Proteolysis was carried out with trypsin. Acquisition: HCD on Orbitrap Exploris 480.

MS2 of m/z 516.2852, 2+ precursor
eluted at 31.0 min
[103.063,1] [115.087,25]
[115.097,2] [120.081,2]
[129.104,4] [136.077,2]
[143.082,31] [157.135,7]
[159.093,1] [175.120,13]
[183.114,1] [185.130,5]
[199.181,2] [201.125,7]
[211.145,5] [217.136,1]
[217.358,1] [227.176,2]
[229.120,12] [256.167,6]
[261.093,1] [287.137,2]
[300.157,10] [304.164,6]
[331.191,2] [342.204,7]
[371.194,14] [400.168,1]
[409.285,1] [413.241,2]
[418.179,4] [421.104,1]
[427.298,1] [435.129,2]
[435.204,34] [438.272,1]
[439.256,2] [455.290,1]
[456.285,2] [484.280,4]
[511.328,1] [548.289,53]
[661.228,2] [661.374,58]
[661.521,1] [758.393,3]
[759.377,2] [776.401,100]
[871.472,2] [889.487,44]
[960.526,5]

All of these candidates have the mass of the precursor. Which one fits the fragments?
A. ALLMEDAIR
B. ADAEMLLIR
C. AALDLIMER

C
Match counts for b and y ions: 3 for A, 2 for B and 13 for C.

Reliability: 99%
Labelled peaks:
115.087 → a2
143.082 → b2
157.135 → internal AL-CO
175.120 → y1
185.130 → internal AL
199.181 → internal LI-CO
201.125 → internal LD-CO
227.176 → internal LI
229.120 → internal LD
256.167 → b3
261.093 → internal ME
287.137 → y2-NH3
300.157 → internal ALD
304.164 → y2
331.191 → y5++
342.204 → internal LDL
371.194 → b4
413.241 → internal ALDL
418.179 → y3-NH3
435.204 → y3
455.290 → internal LDLI
456.285 → a5
484.280 → b5
548.289 → y4
661.374 → y5
758.393 → y6-H2O
759.377 → y6-NH3
776.401 → y6
871.472 → y7-H2O
889.487 → y7
960.526 → y8